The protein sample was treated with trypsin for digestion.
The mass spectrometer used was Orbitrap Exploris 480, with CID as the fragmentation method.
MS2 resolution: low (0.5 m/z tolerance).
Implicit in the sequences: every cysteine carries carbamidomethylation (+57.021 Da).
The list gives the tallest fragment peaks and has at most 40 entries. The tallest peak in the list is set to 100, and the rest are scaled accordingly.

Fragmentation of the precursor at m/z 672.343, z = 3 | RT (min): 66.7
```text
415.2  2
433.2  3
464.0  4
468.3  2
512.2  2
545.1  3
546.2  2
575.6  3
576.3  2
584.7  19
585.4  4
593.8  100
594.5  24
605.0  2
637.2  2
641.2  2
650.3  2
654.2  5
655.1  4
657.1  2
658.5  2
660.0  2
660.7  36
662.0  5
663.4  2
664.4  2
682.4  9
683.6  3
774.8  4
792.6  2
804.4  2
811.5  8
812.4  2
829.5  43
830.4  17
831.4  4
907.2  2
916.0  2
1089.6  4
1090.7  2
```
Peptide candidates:
  [+43.0058]-TNRVMALPDEQATLDLGK (very low, 30%)
Peak annotations:
b8^2	464.0
b9-H2O^2	512.2
y11-H2O^2	584.7
y11^2	593.8
b7-H2O	811.5
b7-H2O M+1	812.4
b7	829.5
b7 M+1	830.4
y10	1089.6
y10 M+1	1090.7